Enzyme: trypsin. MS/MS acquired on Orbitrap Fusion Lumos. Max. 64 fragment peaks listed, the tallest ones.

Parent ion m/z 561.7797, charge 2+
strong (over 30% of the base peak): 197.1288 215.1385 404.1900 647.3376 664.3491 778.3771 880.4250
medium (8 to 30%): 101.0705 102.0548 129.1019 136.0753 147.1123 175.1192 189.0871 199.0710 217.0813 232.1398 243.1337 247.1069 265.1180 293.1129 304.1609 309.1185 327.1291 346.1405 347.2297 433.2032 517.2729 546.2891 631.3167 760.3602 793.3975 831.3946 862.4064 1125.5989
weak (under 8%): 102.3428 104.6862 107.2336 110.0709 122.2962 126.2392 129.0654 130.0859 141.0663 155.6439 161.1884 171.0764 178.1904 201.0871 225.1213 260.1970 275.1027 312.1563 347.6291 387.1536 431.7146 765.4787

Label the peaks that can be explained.
y(1)+ = 147.1123; y(2)+ = 260.1970; y(3)+ = 347.2297; y(6)+ = 664.3491; y(7)+ = 793.3975; y(8)+ = 880.4250; b(2)+ = 243.1337; y(1)-H2O+ = 129.1019; y(1)-NH3+ = 130.0859; y(8)-H2O+ = 862.4064; y(8)-H2O++ = 431.7146; b(2)-H2O+ = 225.1213; b(3)-H2O+ = 312.1563; a(1)+ = 102.0548; a(2)+ = 215.1385

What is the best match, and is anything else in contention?
EISETSESLK (0.99)

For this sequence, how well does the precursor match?
We calculate m/z 561.7799, so the error is -0.3 ppm.

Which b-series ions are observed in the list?
b2.